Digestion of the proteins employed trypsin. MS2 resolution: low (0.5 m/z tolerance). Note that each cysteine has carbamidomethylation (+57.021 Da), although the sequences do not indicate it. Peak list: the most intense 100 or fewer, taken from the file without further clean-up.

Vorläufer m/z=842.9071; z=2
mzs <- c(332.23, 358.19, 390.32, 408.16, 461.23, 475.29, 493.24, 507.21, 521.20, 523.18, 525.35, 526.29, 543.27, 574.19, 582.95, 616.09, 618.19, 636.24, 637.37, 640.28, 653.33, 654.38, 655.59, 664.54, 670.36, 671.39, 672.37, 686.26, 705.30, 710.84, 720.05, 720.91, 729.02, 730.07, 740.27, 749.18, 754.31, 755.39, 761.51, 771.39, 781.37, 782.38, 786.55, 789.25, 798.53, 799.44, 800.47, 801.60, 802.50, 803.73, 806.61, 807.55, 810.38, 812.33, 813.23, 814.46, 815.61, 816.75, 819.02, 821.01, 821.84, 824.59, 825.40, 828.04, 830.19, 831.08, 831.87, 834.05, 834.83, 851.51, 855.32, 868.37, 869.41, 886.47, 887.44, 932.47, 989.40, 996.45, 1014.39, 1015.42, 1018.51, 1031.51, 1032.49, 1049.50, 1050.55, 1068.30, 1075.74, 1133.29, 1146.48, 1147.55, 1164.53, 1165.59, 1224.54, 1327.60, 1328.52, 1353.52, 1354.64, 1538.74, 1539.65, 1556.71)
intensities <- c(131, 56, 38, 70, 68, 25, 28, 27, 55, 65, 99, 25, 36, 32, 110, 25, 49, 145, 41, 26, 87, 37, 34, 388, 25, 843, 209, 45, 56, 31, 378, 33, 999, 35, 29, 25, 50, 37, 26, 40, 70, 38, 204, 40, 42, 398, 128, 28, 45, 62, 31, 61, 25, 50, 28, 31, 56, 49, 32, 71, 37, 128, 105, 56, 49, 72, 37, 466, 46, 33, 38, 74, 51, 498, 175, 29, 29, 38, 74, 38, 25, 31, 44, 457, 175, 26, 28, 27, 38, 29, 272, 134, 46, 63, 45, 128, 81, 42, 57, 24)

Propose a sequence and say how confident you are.
LDEYDYSKPLEGQK
Reliability: 0.99
Runners-up: none

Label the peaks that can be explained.
  332.23 y3
  358.19 b3
  461.23 y4
  493.24 a4
  521.20 b4
  525.35 y9 2+
  582.95 y10 2+
  618.19 b5-H2O
  636.24 b5
  637.37 b5 13C
  653.33 y6-H2O
  664.54 y11 2+
  671.39 y6
  672.37 y6 13C
  720.05 y12-H2O 2+
  729.02 y12 2+
  771.39 a6
  786.55 y13 2+
  799.44 y7
  800.47 y7 13C
  834.05 p-H2O 2+
  886.47 y8
  887.44 y8 13C
  996.45 b8-H2O
  1014.39 b8
  1015.42 b8 13C
  1031.51 y9-H2O
  1032.49 y9-NH3
  1049.50 y9
  1050.55 y9 13C
  1146.48 y10-H2O
  1164.53 y10
  1165.59 y10 13C
  1224.54 b10
  1327.60 y11
  1328.52 y11 13C
  1353.52 b11
  1354.64 b11 13C
  1538.74 b13

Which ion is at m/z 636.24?
The ion b5 accounts for m/z 636.24: the first 5 residues (LDEYD), charge 1+.